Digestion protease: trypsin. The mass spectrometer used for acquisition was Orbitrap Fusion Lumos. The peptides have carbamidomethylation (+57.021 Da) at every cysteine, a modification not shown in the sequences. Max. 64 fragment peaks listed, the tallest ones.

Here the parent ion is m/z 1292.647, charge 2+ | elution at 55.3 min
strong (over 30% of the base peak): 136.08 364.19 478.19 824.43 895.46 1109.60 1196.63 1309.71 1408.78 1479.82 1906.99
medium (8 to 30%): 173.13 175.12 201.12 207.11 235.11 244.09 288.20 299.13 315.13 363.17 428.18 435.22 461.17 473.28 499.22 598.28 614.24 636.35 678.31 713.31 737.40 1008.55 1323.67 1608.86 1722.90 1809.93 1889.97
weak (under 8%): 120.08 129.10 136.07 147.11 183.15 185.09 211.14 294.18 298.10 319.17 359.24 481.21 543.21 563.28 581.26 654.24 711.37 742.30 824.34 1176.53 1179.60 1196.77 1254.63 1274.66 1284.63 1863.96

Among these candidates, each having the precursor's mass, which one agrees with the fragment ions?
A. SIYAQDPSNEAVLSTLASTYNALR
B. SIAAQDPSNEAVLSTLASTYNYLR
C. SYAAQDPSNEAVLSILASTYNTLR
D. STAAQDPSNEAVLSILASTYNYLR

SIYAQDPSNEAVLSTLASTYNALR, listed as A. Matched b and y ions per candidate: 24 for A, 3 for B, 2 for C and 3 for D.

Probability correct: 99%
Assigned peaks:
- y12, 1309.71
- y18, 1906.99
- y11, 1196.63
- y8, 895.46
- y7, 824.43
- y14, 1479.82
- immonium Y, 136.08
- b3, 364.19
- y13, 1408.78
- y10, 1109.60
- int(YAQD), 478.19
- b2, 201.12
- y9, 1008.55
- int(QD), 244.09
- a2, 173.13
- y1, 175.12
- int(AQD), 315.13
- y15, 1608.86
- int(QDPS), 428.18
- int(PSNEA), 499.22
- b4, 435.22
- y6, 737.40
- int(YA), 235.11
- int(YAQ), 363.17
- int(YA-28), 207.11
- y5, 636.35
- y18-17, 1889.97
- int(PSNEAV), 598.28
- y17, 1809.93
- y2, 288.20
- y4, 473.28
- y16, 1722.90
- b6, 678.31
- int(PSN), 299.13
- y3, 359.24
- y11-17, 1179.60
- int(PS), 185.09
- b11, 1176.53
- b5, 563.28